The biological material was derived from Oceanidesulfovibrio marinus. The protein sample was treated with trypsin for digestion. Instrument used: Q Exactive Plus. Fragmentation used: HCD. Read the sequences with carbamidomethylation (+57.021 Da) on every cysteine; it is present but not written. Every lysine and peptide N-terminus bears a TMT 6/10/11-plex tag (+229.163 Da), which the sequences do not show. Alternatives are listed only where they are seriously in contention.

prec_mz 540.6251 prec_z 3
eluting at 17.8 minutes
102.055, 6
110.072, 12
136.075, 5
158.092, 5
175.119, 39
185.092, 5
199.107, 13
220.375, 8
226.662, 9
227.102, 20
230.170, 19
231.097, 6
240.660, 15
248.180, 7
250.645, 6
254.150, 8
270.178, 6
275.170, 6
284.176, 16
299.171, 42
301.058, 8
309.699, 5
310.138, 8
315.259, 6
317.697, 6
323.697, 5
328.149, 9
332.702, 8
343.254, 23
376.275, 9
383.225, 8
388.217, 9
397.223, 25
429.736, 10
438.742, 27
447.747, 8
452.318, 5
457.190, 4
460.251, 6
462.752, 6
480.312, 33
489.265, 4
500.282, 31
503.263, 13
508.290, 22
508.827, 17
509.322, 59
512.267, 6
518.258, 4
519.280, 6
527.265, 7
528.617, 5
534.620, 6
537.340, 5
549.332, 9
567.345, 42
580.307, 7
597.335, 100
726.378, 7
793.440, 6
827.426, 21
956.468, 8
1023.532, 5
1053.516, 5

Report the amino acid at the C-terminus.
Residue: arginine (R).

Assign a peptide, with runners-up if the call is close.
LHSPETEPPVER (secure)

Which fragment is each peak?
175.119 = y1, 500.282 = y4, 250.645 = y4++, 597.335 = y5, 299.171 = y5++, 726.378 = y6, 827.426 = y7, 956.468 = y8, 1053.516 = y9, 527.265 = y9++, 343.254 = b1, 480.312 = b2, 240.660 = b2++, 567.345 = b3, 284.176 = b3++, 332.702 = b4++, 793.440 = b5, 397.223 = b5++, 447.747 = b6++, 1023.532 = b7, 512.267 = b7++, 158.092 = y1-NH3, 580.307 = y5-NH3, 518.258 = y9-H2O++, 549.332 = b3-H2O, 275.170 = b3-H2O++, 323.697 = b4-H2O++, 388.217 = b5-H2O++, 438.742 = b6-H2O++, 503.263 = b7-H2O++, 315.259 = a1, 452.318 = a2, 534.620 = precursor-H2O+++, 185.092 = SP internal, 199.107 = PE-CO internal, 227.102 = PE internal, 231.097 = ET internal, 310.138 = PET-H2O internal, 328.149 = PET internal, 457.190 = PETE internal, 102.055 = immonium E, 110.072 = immonium H, 230.170 = tag ion